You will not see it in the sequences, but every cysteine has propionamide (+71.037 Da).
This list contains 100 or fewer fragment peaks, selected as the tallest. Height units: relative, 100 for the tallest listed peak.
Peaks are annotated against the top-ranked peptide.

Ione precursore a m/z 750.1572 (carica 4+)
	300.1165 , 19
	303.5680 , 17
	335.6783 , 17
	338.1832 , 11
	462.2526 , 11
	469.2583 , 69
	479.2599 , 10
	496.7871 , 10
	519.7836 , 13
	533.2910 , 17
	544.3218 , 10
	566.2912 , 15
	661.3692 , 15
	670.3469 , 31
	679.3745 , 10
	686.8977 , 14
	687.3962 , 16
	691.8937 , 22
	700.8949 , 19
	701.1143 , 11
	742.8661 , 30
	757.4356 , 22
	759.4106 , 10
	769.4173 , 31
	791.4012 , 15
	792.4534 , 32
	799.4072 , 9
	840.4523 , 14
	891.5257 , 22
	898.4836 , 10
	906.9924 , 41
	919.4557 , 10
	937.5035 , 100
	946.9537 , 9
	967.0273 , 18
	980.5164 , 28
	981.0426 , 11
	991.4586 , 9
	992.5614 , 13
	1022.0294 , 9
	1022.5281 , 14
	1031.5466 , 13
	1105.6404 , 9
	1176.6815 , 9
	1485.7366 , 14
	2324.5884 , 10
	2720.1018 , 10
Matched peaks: 462.2526 -> y4, 533.2910 -> y5, 670.3469 -> y6, 335.6783 -> y6(2+), 769.4173 -> y7, 840.4523 -> y8, 937.5035 -> y9, 469.2583 -> y9(2+), 519.7836 -> y10(2+), 742.8661 -> y14(2+), 799.4072 -> y15(2+), 479.2599 -> b4, 566.2912 -> b5, 679.3745 -> b6, 792.4534 -> b7, 891.5257 -> b8, 992.5614 -> b9, 496.7871 -> b9(2+), 1105.6404 -> b10, 1176.6815 -> b11, 700.8949 -> b13(2+), 757.4356 -> b14(2+), 906.9924 -> b17(2+), 980.5164 -> b18(2+), 661.3692 -> b6-H2O, 544.3218 -> b10-H2O(2+), 691.8937 -> b13-H2O(2+), 1022.0294 -> b19-H2O(2+), 300.1165 -> int. PSD, 1022.5281 -> b19-H2O(2+) 13C
Possible identities: {"(fo)-LLSHSLLVTLASHLPSDFTPAVHASLDK": "strong"}
Precursor error: +0.9 ppm; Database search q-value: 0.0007; Measured neutral mass: 2996.600 Da; Order taken from the database: L1-H4, S12-H13, P15-D17, S25-K28

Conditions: Taxon: Bos taurus. Recorded for this sample: strain: German Holstein; material: kidney cortex and medulla; medium: total mixed ration, 15% crude protein. The protease here was trypsin. Spectra from Q Exactive HF.